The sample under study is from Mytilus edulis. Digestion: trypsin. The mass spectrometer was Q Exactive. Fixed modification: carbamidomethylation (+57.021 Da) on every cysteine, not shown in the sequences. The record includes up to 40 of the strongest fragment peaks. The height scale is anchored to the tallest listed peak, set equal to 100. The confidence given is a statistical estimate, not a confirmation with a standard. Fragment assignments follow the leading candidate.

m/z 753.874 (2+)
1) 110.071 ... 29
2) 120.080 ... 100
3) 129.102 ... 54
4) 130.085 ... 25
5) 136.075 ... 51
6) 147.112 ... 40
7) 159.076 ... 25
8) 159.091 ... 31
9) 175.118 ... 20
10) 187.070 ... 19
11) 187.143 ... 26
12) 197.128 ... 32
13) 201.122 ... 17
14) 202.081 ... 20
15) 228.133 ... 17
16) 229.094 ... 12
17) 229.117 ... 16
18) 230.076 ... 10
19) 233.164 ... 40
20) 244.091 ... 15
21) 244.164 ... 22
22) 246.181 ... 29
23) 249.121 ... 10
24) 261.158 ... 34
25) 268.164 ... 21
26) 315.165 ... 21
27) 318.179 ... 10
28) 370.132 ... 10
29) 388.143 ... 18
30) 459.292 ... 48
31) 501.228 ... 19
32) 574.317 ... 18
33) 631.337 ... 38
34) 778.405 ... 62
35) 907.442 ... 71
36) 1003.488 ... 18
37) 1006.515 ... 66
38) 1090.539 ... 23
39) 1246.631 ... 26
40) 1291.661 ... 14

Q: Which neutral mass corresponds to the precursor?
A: Neutral mass = 2 × (m/z − 1.00728) = 1505.733 Da.

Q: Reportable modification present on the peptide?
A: Yes, the peptide bears deamidation on N11.

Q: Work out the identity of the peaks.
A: 147.11 is y1, 246.18 is y2, 459.29 is y4, 574.32 is y5, 631.34 is y6, 778.41 is y7, 907.44 is y8, 1006.52 is y9, 187.07 is b2, 388.14 is b5, 501.23 is b6, 129.10 is y1-H2O, 130.09 is y1-NH3, 370.13 is b5-H2O, 159.08 is a2, 201.12 is internal VE-CO, 202.08 is internal SGG, 228.13 is internal GGL, 229.12 is internal VE, 230.08 is internal N[Deamidated]N, 315.17 is internal SGGL, 120.08 is immonium F

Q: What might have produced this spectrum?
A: DASGGLVEFGN[Deamidated]NVVK (90%); alternatively DASGGLVEFGNN[Deamidated]VVK (10%)

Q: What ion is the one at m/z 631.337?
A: m/z 631.337: y6, the last 6 residues (GNNVVK), charge 1+.

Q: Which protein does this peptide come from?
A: Uncharacterized protein (MEDL_39, A0A8S3PP26), residues 40 to 54; it is shared, with other genes numbering 1.